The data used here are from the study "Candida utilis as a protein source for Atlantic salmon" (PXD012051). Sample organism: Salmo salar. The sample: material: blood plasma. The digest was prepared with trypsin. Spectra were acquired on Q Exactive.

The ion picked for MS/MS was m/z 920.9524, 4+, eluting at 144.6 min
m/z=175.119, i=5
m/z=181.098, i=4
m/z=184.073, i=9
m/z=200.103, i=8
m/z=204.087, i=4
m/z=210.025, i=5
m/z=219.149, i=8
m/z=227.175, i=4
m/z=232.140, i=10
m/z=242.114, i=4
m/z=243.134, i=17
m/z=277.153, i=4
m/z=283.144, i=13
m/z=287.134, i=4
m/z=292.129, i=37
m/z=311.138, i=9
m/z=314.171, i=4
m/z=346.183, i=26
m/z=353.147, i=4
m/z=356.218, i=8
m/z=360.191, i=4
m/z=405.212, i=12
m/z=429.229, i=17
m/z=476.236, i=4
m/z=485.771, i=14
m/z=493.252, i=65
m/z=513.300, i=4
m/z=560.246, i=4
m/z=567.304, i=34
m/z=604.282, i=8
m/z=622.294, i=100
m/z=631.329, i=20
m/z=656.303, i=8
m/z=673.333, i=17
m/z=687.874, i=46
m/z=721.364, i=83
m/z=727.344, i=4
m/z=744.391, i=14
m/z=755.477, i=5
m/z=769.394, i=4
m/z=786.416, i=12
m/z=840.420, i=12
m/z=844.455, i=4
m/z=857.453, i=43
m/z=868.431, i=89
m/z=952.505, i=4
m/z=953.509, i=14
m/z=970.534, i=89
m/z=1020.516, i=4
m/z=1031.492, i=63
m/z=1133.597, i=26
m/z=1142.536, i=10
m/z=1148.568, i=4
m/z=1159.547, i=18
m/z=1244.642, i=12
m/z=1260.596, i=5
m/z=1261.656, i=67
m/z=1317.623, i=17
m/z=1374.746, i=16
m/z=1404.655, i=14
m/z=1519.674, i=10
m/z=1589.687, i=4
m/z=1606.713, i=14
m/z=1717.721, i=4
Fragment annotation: 175.119 -> y1 +R; 232.140 -> y2 +G; 346.183 -> y3 +N; 493.252 -> y4 +F; 622.294 -> y5 +E; 721.364 -> y6 +V; 868.431 -> y7 +F; 1031.492 -> y8 +Y; 1159.547 -> y9 +Q; 1260.596 -> y10 +T; 1317.623 -> y11 +G; 1404.655 -> y12 +S; 1519.674 -> y13 +D; 1606.713 -> y14 +S; 673.333 -> b6; 786.416 -> b7 +L; 857.453 -> b8 +A; 970.534 -> b9 +L; 1133.597 -> b10 +Y; 1261.656 -> b11 +Q; 1374.746 -> b12 +I; 604.282 -> y5-18; 1142.536 -> y9-17; 1589.687 -> y14-17; 656.303 -> b6-17; 769.394 -> b7-17; 840.420 -> b8-17; 953.509 -> b9-17; 200.103 -> internal-AQ; 227.175 -> internal-IL; 243.134 -> internal-LE; 277.153 -> internal-LY; 283.144 -> internal-YF-28; 287.134 -> internal-AQS; 292.129 -> internal-YQ; 311.138 -> internal-YF; 314.171 -> internal-LEA; 356.218 -> internal-ILE; 405.212 -> internal-LYQ; 560.246 -> internal-PYGNQ
Interpretation: LPYGNQLALYQILEASTAQSDSGTQYFVEFNGR - 98%
Precursor error: +0.3 ppm
Share of listed intensity explained: 81%
Bond coverage: 21 of 32
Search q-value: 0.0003
Protein: Kininogen-1 (LOC106613935, A0A1S3T6N2)
Location: 54-86
Observed mass: 3679.780 Da